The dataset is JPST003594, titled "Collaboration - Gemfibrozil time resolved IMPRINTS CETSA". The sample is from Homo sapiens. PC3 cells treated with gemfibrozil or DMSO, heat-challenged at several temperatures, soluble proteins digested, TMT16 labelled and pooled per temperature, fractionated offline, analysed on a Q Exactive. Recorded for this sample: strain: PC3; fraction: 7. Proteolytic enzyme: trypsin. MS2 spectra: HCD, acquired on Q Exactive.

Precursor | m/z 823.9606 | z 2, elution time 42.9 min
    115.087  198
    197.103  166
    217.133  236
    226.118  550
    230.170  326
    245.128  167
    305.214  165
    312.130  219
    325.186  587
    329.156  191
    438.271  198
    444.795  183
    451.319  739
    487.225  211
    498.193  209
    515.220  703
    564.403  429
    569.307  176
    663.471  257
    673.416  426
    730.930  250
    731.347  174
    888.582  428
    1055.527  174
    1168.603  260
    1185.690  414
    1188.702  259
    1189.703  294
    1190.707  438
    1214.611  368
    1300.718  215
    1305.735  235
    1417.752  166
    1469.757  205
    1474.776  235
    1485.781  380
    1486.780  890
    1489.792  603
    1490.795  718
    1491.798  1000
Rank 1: ADDGRPFPQVIK(+304.21), firm
Formula: C68[13C]7H120N18[15N]2O21
Calculated monoisotopic mass: 1645.9112 Da
Precursor mass error: -2.8 ppm
Bonds covered: 7 of 11
Protein: Fructose-bisphosphate aldolase A (ALDOA, P04075)
Protein's organism: Homo sapiens
Order taken from the database: A1-D2, G4-R5, P6-F7, P8-Q9
Ions assigned: 305.214 whole tag, 325.186 internal PQV, 329.156 internal DGR, 438.271 internal PQVI, 451.319 y1, 487.225 a5, 498.193 b5-17, 515.220 b5, 564.403 y2, 569.307 internal PFPQV, 663.471 y3, 673.416 y9^2, 730.930 y10^2, 888.582 y5